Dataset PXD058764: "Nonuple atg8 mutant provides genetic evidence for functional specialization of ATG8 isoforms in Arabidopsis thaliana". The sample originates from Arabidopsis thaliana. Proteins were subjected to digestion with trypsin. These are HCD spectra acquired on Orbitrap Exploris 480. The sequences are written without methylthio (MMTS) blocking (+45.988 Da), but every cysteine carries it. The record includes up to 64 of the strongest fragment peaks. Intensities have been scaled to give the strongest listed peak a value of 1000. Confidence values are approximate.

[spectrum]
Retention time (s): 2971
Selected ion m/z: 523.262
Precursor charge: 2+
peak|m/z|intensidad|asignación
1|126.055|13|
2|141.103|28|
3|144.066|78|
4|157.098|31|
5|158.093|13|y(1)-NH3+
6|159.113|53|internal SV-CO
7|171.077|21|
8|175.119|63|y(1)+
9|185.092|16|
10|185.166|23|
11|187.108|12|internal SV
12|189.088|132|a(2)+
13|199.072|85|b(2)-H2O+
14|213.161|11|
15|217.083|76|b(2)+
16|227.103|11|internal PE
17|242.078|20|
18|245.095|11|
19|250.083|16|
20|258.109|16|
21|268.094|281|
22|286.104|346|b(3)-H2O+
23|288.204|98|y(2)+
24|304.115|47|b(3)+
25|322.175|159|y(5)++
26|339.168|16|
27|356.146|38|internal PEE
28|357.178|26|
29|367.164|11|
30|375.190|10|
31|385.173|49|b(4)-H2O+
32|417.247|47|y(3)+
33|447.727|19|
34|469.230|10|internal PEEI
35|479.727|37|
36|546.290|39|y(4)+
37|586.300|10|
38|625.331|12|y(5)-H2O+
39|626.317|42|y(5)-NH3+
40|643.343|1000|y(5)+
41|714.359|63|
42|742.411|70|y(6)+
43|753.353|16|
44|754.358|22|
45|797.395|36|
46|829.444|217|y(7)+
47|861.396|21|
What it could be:
  DTSVPEEIR: 0.99
Modified residues: none
Formula: C43H72N12O18
Calculated mass: 1044.5088 Da
Share of listed intensity explained: 75%
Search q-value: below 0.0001